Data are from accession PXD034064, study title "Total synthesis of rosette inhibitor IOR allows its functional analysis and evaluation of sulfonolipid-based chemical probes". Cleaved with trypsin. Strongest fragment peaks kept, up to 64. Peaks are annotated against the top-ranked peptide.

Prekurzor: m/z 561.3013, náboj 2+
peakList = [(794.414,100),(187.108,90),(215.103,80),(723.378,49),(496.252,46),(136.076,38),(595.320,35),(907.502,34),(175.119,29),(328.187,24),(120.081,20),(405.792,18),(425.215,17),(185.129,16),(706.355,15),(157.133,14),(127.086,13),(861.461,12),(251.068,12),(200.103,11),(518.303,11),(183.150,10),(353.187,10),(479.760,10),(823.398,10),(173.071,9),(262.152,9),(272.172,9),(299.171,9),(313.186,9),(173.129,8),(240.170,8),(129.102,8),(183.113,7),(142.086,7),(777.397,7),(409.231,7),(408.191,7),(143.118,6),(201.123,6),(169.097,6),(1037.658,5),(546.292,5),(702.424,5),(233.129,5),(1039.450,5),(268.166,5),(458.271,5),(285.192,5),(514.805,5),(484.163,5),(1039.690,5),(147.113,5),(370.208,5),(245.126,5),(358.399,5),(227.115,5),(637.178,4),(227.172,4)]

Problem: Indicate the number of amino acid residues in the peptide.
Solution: The peptide has 10 residues.

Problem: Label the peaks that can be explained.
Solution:
* 175.12 = y1
* 262.15 = y2
* 425.22 = y3
* 496.25 = y4
* 595.32 = y5
* 723.38 = y6
* 794.41 = y7
* 907.50 = y8
* 215.10 = b2
* 328.19 = b3
* 245.13 = y2-NH3
* 408.19 = y3-NH3
* 706.36 = y6-NH3
* 353.19 = y6-H2O^2
* 187.11 = a2
* 157.13 = int. IA-CO
* 185.13 = int. IA
* 200.10 = int. AQ
* 299.17 = int. AQV
* 313.19 = int. IAQ
* 370.21 = int. AQVA
* 136.08 = Y immonium

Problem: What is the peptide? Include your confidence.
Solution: DVIAQVAYSR - confident, 99%

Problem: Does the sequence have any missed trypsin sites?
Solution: Zero missed sites.

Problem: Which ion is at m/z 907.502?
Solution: m/z 907.502 is assigned as y8, that is, the last 8 residues (IAQVAYSR), charge 1+.